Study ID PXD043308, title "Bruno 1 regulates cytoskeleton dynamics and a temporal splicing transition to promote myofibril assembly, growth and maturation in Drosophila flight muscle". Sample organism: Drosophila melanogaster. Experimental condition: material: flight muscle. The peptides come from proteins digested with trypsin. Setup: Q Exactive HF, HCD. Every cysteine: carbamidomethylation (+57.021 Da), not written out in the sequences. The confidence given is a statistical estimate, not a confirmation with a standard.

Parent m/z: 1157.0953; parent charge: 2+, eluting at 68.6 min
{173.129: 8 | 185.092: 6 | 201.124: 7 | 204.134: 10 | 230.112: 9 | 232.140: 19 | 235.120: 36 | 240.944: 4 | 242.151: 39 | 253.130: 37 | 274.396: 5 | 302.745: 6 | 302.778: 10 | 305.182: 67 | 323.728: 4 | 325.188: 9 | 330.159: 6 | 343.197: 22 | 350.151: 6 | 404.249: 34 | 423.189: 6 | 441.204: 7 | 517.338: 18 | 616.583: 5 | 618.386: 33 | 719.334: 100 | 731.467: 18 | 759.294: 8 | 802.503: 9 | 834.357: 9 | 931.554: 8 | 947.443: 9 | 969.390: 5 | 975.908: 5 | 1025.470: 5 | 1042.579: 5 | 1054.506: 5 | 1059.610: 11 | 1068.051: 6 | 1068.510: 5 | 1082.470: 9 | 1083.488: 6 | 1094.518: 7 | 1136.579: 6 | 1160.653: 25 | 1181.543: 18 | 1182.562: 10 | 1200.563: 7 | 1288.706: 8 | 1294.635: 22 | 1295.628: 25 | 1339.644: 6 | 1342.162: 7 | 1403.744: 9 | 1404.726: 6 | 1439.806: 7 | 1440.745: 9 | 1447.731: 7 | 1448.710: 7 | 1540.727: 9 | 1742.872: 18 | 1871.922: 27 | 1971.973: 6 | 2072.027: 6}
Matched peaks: 305.182 is y3, 242.151 is b2, 404.249 is y4, 618.386 is y6, 1871.922 is y17, 1160.653 is y11, 343.197 is b3, 517.338 is y5, 1742.872 is y16, 731.467 is y7, 1059.610 is y10, 204.134 is y2, 325.188 is b3-H2O, 1403.744 is y13, 802.503 is y8, 230.112 is internal QT, 931.554 is y9, 1288.706 is y12, 173.129 is internal TV-CO, 201.124 is internal TV, 2072.027 is y19, 1025.470 is b9, 1042.579 is y10-NH3
Call: IQTVEN[Ammonia-loss]ELDQTQEALTLVTGK 70% / something else 30%